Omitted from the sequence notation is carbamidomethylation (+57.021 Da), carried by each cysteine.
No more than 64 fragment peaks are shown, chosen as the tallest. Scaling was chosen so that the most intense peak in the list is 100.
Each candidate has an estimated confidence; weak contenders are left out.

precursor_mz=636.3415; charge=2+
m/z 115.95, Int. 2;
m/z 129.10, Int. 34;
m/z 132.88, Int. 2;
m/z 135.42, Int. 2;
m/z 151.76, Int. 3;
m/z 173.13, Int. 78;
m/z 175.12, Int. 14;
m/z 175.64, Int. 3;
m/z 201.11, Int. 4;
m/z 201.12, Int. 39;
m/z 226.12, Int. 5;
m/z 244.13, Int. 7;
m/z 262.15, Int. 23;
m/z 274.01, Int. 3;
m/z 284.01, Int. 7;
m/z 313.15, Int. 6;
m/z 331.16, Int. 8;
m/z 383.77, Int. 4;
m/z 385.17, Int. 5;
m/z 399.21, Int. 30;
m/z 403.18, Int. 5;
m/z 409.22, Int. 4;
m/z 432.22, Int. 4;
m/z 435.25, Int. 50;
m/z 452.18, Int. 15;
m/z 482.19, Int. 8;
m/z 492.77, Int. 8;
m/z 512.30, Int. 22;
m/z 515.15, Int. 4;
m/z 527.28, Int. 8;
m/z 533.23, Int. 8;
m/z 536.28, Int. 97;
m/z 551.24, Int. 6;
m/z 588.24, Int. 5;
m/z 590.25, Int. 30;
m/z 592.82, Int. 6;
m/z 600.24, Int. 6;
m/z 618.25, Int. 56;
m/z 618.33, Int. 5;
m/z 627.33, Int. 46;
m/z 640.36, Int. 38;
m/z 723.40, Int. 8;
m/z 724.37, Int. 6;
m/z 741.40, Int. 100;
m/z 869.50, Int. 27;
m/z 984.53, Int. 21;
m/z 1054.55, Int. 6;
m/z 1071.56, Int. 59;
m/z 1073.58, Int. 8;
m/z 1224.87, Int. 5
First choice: SLSDKTQLHSR
Reliability: 99%
Molecular formula: C52H90N18O19
Precursor error: +4.3 ppm
Intensity explained: 75%
From protein: Fermitin family homolog 3 (FERMT3, Q86UX7)
Neutral mass: 1270.668 Da
Assigned peaks:
* 741.40 = y6
* 536.28 = y9^2
* 173.13 = a2
* 1071.56 = y9
* 435.25 = y7^2
* 627.33 = parent-H2O^2
* 201.12 = b2
* 640.36 = y5
* 399.21 = y3
* 869.50 = y7
* 262.15 = y2
* 512.30 = y4
* 984.53 = y8
* 175.12 = y1
* 492.77 = y8^2
* 527.28 = y9-H2O^2
* 331.16 = internal SDK
* 723.40 = y6-H2O
* 244.13 = internal DK
* 724.37 = y6-NH3
* 1054.55 = y9-NH3
* 313.15 = internal SDK-H2O
* 592.82 = y10^2
* 385.17 = b4-H2O
* 403.18 = b4

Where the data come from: This one is from Homo sapiens. The experiment used HCD for fragmentation.